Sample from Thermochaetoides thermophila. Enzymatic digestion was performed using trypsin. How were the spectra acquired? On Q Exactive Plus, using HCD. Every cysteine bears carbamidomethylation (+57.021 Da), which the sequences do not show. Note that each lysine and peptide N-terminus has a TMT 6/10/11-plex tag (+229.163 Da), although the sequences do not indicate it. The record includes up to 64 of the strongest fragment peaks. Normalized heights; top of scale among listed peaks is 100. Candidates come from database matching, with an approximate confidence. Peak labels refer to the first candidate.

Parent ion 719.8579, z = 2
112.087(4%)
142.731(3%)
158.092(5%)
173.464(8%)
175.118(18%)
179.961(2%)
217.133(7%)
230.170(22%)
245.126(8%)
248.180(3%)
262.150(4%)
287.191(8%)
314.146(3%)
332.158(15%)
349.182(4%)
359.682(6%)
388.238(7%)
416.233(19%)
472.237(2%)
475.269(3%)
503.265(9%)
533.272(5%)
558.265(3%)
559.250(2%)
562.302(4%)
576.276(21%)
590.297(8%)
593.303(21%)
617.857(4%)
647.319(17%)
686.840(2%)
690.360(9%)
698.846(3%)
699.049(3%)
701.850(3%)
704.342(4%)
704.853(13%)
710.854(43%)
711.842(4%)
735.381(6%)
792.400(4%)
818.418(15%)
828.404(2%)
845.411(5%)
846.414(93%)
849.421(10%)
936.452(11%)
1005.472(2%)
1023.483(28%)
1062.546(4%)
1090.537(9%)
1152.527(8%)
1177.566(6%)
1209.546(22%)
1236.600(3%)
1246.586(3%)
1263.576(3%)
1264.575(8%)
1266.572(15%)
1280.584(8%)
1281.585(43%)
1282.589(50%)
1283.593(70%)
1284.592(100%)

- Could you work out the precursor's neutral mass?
  1437.701 Da = 2 × (m/z − 1.00728).

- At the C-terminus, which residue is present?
  Arginine [R].

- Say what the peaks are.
  - y1 +R, 175.12
- y2 +S, 262.15
- y3 +S, 349.18
- y5 +PF, 593.30
- y7 +AQ, 792.40
- y8 +G, 849.42
- y9 +S, 936.45
- y10 +S, 1023.48
- y11 +E, 1152.53
- b1 +G, 287.19
- b2 +E, 416.23
- b3 +S, 503.27
- b4 +S, 590.30
- b5 +G, 647.32
- b7 +AQ, 846.41
- b9 +PF, 1090.54
- b10 +S, 1177.57
- y1-NH3, 158.09
- y2-NH3, 245.13
- y3-NH3, 332.16
- y5-NH3, 576.28
- y10-H2O, 1005.47
- b7-H2O, 828.40
- b11-H2O, 1246.59
- a2, 388.24
- a3, 475.27
- a4, 562.30
- a7, 818.42
- a9, 1062.55
- p-H2O(2+), 710.85
- immonium R-NH3, 112.09
- tag ion, 230.17

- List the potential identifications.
  GESSGAQPFSSR 0.99

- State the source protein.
  non-specific serine/threonine protein kinase (CTHT_0073340, G0SHT9, Chaetomium thermophilum), residues 569 to 580.

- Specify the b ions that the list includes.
  b1, b2, b3, b4, b5, b7, b9 and b10.

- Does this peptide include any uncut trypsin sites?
  None present.

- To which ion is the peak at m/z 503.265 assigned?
  The annotation at m/z 503.265 is b3, which stands for the first 3 residues (GES), charge 1+.